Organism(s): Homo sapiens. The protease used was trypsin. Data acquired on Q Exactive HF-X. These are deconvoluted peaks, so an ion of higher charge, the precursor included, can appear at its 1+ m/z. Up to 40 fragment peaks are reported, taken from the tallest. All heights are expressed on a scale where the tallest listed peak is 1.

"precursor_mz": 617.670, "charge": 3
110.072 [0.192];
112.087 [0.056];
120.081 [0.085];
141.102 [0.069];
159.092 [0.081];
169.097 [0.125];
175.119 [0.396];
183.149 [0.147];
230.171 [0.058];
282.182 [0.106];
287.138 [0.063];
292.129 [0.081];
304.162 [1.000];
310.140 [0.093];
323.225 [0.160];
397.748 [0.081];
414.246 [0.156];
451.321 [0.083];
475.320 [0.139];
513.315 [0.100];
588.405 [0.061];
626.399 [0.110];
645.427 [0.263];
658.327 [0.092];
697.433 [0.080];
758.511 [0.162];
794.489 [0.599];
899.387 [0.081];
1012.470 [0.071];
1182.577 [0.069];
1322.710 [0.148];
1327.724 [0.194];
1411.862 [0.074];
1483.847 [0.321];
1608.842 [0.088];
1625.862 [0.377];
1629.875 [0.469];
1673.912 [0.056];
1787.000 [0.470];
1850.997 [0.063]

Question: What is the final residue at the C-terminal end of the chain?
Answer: Arginine (R)

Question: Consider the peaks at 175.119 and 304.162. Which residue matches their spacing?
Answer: Subtraction gives 129.043, which matches the residue mass of glutamate (E) (129.043).

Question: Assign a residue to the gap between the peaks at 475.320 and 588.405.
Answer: The residue matching the gap of 113.085 is leucine or isoleucine (L/I), residue mass 113.084.

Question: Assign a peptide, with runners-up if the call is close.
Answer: [TMTpro]-GLLGLLEEM[Oxidation]RDER (prob. 0.99)

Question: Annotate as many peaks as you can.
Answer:
y2 304.162
y1 175.119
b11-CH4SO 1483.847
b4 645.427
b5 758.511
b2 475.320
y5-CH4SO 658.327
precursor 1850.997
y2-NH3 287.138
b3 588.405
imm R-NH3 112.087

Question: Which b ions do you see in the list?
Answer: b2, b3, b4 and b5.

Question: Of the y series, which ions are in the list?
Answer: y1 and y2.

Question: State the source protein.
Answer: Myosin-6 (MYH6, P13533), residues 770 to 782; number of other genes with the same peptide: 1.

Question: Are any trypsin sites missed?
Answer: 1, located after R10.